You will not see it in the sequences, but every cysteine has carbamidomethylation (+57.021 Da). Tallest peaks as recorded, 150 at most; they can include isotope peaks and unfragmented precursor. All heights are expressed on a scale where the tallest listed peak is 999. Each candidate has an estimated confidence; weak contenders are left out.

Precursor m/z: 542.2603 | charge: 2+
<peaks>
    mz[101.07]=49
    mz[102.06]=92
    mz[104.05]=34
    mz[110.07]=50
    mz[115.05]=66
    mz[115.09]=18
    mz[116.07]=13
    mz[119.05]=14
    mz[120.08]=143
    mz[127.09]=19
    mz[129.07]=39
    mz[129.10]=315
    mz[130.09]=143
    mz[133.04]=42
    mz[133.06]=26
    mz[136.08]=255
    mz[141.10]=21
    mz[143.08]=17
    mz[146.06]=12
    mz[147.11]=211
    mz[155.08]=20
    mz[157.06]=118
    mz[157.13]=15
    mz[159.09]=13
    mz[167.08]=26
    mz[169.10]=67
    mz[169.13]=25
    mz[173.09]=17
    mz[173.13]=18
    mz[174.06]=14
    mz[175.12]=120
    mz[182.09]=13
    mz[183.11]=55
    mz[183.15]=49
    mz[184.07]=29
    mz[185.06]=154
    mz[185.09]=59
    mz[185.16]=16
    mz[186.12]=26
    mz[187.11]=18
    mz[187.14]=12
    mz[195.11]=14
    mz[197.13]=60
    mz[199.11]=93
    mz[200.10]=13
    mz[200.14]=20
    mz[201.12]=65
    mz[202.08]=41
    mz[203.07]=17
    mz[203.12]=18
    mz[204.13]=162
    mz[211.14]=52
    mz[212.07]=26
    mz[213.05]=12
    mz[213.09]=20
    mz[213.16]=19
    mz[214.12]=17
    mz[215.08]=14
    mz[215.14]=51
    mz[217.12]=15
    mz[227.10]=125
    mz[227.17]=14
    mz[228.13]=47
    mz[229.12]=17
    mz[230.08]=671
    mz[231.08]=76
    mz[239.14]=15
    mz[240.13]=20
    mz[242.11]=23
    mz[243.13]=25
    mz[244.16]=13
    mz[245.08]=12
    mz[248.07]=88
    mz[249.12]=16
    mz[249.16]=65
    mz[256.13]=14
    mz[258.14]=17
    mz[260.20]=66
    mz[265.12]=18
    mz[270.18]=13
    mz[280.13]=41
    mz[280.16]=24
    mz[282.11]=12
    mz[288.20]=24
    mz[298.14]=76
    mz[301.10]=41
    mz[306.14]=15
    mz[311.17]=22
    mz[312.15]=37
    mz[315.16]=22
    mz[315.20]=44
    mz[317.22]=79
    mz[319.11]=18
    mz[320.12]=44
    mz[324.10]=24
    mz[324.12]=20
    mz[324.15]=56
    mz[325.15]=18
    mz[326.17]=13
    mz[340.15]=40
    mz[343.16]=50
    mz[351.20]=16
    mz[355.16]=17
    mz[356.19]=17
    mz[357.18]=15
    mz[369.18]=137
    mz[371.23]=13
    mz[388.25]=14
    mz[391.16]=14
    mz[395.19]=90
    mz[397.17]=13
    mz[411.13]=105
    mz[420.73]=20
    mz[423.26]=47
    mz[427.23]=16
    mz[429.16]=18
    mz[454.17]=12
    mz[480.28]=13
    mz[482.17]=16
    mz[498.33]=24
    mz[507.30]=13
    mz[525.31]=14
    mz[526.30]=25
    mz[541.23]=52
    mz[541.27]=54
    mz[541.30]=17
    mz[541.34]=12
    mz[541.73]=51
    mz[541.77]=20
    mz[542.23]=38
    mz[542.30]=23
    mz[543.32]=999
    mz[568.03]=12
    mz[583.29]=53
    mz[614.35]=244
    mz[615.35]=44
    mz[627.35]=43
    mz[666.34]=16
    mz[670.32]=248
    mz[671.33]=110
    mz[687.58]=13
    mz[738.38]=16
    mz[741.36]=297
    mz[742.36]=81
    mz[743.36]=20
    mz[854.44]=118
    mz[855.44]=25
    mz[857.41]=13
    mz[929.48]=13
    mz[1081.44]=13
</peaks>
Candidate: NN[Deamidated]LASCYLK (fair); alternatively N[Deamidated]NLASCYLK (speculative)
The site of the modification is ambiguous.
Measured neutral mass: 1082.506 Da
Peaks accounted for under the best match:
y1-H2O+: 129.10
y1-NH3+: 130.09
imm C(cam): 133.04
imm Y: 136.08
y1+: 147.11
a2+: 202.08
b2-H2O+: 212.07
b2-NH3+: 213.05
b2+: 230.08
b2+ isotope: 231.08
y2+: 260.20
ASC-H2O internal: 301.10
a3+: 315.16
ASC internal: 319.11
b3-H2O+: 325.15
b3+: 343.16
b4-NH3+: 397.17
SCY internal: 411.13
y3+: 423.26
ASCY internal: 482.17
y4+: 583.29
y5+: 670.32
y5+ isotope: 671.33
y6+: 741.36
y6+ isotope: 742.36
y6+ 2nd isotope: 743.36
y7+: 854.44
y7+ isotope: 855.44

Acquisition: Sample organism: Homo sapiens. Experimental condition: method: strong cation exchange fractionation; extract: strong cation exchange peptide fraction; fraction: SCX fraction 2. Protein digestion was performed with trypsin. Frag. method: HCD.